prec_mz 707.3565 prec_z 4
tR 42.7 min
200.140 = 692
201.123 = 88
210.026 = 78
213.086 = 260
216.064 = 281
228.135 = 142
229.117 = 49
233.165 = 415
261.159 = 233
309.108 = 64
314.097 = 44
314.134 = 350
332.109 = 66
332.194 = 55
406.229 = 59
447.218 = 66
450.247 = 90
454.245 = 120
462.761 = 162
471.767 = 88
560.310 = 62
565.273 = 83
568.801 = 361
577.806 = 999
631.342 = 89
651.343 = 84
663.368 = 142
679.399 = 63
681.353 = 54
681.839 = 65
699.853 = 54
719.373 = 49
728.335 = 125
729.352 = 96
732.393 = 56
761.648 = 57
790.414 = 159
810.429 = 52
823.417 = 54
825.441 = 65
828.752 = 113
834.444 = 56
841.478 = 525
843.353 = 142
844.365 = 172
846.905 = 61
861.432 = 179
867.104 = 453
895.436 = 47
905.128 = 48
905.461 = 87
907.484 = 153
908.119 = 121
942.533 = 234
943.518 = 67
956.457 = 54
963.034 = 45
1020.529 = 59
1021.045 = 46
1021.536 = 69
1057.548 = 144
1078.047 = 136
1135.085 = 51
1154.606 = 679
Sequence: NLDDTIDDEKLRKEFSPFGSITSAK
Certainty: very high, 99%
Molecular formula: C123H196N32O44 | Calculated mass: 2825.4083 Da | Explained intensity: 27% | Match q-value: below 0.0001 | Protein: Polyadenylate-binding protein 4 (PABPC4, Q13310) | Residues whose order the peaks leave open: N1-L2, T5-I6, E9-K10, L11-R12, K13-S16, G19-I21, T22-K25
Interpreted peaks: [(200.14, "a2"), (201.12, "y2-NH3"), (228.14, "b2"), (314.10, "internal DDT-H2O"), (332.11, "internal DDT"), (406.23, "y4"), (454.25, "y9++"), (663.37, "y7"), (699.85, "y13++"), (790.41, "y21+++"), (810.43, "y8"), (825.44, "y15-H2O++"), (828.75, "y22+++"), (834.44, "y15++"), (867.10, "y23+++"), (907.48, "y9"), (963.03, "y17++"), (1020.53, "y18++"), (1078.05, "y19++")]
Apparently also in the isolation window: LFPDTPLALDANK [z=2] - b2 261.16, y4 447.22, y6 631.34, y8 841.48, y10 1057.55, b11 1154.61

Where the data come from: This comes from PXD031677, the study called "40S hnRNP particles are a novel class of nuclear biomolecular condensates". The sample derives from Homo sapiens. The proteins had been digested by trypsin.